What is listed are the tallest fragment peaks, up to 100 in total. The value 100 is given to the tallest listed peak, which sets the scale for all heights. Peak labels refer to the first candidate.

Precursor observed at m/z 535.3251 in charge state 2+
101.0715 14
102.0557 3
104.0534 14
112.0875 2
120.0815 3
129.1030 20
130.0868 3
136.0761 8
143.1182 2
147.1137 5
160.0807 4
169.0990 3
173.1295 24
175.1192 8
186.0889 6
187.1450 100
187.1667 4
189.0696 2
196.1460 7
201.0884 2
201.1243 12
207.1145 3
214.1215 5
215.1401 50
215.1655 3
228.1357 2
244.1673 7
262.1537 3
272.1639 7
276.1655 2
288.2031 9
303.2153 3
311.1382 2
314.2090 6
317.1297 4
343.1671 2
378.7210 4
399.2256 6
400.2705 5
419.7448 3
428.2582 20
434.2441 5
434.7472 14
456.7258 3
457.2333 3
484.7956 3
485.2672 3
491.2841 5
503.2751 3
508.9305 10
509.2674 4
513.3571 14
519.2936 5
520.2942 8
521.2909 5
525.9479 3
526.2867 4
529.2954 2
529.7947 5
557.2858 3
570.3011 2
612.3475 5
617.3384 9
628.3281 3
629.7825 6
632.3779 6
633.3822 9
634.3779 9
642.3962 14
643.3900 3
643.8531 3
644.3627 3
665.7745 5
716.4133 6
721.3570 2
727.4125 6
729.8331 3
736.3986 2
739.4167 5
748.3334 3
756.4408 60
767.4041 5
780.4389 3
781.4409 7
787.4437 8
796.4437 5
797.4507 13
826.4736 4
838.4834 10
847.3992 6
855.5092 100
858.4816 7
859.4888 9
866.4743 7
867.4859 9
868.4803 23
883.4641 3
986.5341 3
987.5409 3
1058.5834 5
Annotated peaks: 187.1450: a2 | 855.5092: y7 | 756.4408: y6 | 215.1401: b2 | 428.2582: b4 | 129.1030: y1-18 | 513.3571: y4 | 642.3962: y5 | 838.4834: y7-17 | 244.1673: y2 | 314.2090: b3 | 400.2705: y3 | 147.1137: y1 | 214.1215: internal VN | 739.4167: y6-17 | 378.7210: y6^2 | 826.4736: b7 | 484.7956: y8^2 | 102.0557: E immonium | 130.0868: y1-17 | 557.2858: b5 | 419.7448: y7-17^2 | 112.0875: R-17 immonium
Candidate: TIVNEIRPK (almost certain)
Modifications: none
Theoretical neutral mass: 1068.6291 Da
Error: +6.1 ppm
Cleavages seen: 8 of 8
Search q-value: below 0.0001
Taxon: Acididesulfobacillus acetoxydans
Measured neutral mass: 1068.636 Da
Apparently also in the isolation window: MGQVEAQAAVNAEKR, charge 3, m/z 534.61; its peaks: 175.1192: y1 | 189.0696: b2 | 303.2153: y2 | 317.1297: b3 | 617.3384: y5 | 716.4133: y6 | 787.4437: y7 | 858.4816: y8

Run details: Sample species: Acididesulfobacillus acetoxydans. Recorded for this sample: strain: DSM 29876; material: cells; medium: anoxic basal medium with glycerol and yeast extract; time: mid-exponential phase; treatment: sulfate as electron acceptor (20 mM sulfate). Peptides were generated by digestion with trypsin. Peptides were fragmented with HCD and the spectra were recorded on Orbitrap Exploris 480.